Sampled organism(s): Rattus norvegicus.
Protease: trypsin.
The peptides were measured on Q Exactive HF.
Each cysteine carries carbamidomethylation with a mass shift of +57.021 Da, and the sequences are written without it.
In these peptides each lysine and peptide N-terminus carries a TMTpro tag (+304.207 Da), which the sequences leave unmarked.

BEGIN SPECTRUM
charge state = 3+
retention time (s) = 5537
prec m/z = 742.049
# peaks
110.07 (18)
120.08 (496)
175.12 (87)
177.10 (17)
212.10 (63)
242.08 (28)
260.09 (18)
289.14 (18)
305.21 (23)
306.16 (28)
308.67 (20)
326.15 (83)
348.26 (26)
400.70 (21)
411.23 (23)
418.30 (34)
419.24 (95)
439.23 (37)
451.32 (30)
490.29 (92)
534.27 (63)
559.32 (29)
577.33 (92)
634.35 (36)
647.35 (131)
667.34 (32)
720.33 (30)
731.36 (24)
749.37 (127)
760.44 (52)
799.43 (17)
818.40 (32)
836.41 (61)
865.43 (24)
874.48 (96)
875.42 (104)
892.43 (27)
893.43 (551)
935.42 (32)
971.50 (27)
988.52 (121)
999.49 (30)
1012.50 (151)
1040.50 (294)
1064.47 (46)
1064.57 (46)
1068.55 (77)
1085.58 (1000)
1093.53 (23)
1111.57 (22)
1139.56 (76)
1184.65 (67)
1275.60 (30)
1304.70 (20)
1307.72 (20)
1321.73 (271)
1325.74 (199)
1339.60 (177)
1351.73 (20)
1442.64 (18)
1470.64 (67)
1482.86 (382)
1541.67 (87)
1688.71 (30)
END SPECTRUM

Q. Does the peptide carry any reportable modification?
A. No, none.

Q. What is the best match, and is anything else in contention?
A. NASGDSGFVPNNILDIMR
Estimated confidence: 99%
Lower-ranked matches: none

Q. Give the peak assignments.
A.
- y1 +R, 175.12
- y2 +M, 306.16
- y3 +I, 419.24
- y4 +D, 534.27
- y5 +L, 647.35
- y6 +I, 760.44
- y7 +N, 874.48
- y8 +N, 988.52
- y9 +P, 1085.58
- y10 +V, 1184.65
- b2 +NA, 490.29
- b3 +S, 577.33
- b4 +G, 634.35
- b5 +D, 749.37
- b6 +S, 836.41
- b7 +G, 893.43
- b8 +F, 1040.50
- b9 +V, 1139.56
- y2-17, 289.14
- y8-17, 971.50
- y9-17, 1068.55
- b3-18, 559.32
- b5-18, 731.36
- b6-18, 818.40
- b7-18, 875.42
- a7, 865.43
- a8, 1012.50
- a9, 1111.57
- int PN, 212.10
- int SGD-18, 242.08
- int SGD, 260.09
- int PNN, 326.15
- int PNNI, 439.23
- int PNNILD, 667.34
- immonium F, 120.08
- whole tag, 305.21

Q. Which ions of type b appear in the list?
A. b2, b3, b4, b5, b6, b7, b8 and b9.